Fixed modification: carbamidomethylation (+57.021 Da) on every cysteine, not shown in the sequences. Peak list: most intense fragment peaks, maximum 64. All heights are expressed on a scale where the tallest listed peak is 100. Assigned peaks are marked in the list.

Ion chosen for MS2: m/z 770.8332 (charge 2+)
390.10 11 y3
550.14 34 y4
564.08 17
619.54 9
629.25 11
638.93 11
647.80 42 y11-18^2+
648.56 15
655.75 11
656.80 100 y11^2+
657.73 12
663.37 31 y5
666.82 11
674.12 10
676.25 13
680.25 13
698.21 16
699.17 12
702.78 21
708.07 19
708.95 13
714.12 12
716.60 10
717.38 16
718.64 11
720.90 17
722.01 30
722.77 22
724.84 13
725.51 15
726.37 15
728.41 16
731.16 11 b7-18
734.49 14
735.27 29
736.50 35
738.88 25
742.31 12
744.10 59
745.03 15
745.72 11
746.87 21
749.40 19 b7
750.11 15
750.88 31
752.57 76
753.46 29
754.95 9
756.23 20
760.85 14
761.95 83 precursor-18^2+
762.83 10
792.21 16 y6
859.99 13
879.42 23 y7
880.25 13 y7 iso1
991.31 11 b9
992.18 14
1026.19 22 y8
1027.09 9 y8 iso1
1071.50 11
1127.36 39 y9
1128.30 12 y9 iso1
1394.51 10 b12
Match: DIGQTM(+15.99)SEICNEK (confidence 99%)
Modified residues: oxidation on M6; Molecular formula: C60H101N17O26S2; Calculated monoisotopic mass: 1539.6545 Da; Mass error: -1.7 ppm; Cleavages seen: 9 of 12; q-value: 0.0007; Observed mass: 1539.652 Da; Order not shown by the fragments: D1-I2, G3-Q4, N11-E12

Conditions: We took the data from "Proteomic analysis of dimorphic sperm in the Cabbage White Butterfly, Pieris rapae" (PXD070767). Sample organism: Pieris rapae rapae. Sperm from ejaculatory duct separated by panning in PBS with protease inhibitor, pelleted; tryptic peptides on 50 cm PepMap C18, 240 min gradient, Orbitrap Fusion Lumos DDA positive mode, CID MS2; label-free quantification in Proteome Discoverer 2.4. Sample details: health: wild-caught adult male. Peptides were generated by digestion with trypsin. Instrument: Orbitrap Fusion Lumos; fragmentation: CID. Fragment tolerance: 0.5 m/z.